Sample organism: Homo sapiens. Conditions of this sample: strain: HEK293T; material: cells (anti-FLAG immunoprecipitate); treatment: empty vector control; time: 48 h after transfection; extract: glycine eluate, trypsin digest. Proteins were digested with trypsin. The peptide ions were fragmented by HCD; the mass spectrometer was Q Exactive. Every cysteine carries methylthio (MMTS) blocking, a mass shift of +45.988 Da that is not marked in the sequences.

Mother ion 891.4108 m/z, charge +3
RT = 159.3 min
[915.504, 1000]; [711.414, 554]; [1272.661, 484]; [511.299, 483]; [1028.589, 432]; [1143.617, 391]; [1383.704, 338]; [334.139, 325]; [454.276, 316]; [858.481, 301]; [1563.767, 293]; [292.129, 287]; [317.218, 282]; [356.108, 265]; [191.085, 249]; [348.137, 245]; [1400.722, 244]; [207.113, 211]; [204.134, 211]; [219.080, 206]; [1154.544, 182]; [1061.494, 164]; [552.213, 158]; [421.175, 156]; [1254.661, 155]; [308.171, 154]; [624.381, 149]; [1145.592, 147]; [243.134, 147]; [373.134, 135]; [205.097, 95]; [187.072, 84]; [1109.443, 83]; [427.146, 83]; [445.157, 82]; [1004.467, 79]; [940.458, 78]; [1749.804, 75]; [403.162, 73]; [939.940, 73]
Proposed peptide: MSFGEIEEDAYQEDLGFSLGHLGK (confidence 99%)
Mods: none
Chemical formula: C118H174N28O41S
Calculated monoisotopic mass: 2671.2112 Da
Backbone bonds with an ion: 17 of 23
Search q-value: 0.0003
Protein: U4/U6 small nuclear ribonucleoprotein Prp31 (PRPF31, Q8WWY3)
Species: Homo sapiens
Neutral mass: 2671.211 Da
Peak labels: {"int(GE)": 187.072, "a2": 191.085, "y2": 204.134, "int(FG)": 205.097, "b2": 219.080, "int(EI)": 243.134, "int(YQ)": 292.129, "int(LGH)": 308.171, "y3": 317.218, "int(FGE)": 334.139, "b3-H2O": 348.137, "int(QED)": 373.134, "int(YQE-H2O)": 403.162, "int(YQE)": 421.175, "int(EEDA)": 445.157, "y4": 454.276, "y5": 511.299, "b5": 552.213, "y6": 624.381, "y7": 711.414, "y8": 858.481, "y9": 915.504, "y17 2+": 939.940, "y18 2+": 1004.467, "y10": 1028.589, "b10": 1109.443, "y11": 1143.617, "y12-H2O": 1254.661, "y12": 1272.661, "y13-NH3": 1383.704, "y13": 1400.722, "y14": 1563.767}